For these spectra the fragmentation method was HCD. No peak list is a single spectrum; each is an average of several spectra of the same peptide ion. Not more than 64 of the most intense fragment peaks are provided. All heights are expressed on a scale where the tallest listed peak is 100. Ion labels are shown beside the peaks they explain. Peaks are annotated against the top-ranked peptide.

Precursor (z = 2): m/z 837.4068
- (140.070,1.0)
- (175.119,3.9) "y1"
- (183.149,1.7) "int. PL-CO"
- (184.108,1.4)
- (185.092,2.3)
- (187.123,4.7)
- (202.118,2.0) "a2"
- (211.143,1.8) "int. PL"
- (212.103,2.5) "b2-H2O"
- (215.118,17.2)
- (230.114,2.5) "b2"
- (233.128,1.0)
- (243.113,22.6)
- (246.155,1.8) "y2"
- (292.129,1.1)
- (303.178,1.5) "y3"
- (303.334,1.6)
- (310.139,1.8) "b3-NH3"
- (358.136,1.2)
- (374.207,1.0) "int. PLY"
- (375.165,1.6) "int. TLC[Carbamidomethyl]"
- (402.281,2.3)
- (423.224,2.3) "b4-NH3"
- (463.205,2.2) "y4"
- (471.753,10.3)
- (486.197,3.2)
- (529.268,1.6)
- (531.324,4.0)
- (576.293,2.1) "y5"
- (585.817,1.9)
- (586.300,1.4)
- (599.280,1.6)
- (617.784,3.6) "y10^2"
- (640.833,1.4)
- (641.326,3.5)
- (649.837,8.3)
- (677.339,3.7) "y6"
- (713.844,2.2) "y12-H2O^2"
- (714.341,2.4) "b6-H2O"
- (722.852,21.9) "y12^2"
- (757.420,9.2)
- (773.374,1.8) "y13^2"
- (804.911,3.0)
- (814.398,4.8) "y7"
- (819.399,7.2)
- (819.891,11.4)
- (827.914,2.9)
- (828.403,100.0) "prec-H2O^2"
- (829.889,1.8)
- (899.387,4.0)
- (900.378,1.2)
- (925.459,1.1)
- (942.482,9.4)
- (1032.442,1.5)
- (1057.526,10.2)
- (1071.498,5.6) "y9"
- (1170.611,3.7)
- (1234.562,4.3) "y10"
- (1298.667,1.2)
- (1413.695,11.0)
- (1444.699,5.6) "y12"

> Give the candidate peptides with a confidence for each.
QTPLYEQHTLC[Carbamidomethyl]GAR
Est. probability: 99%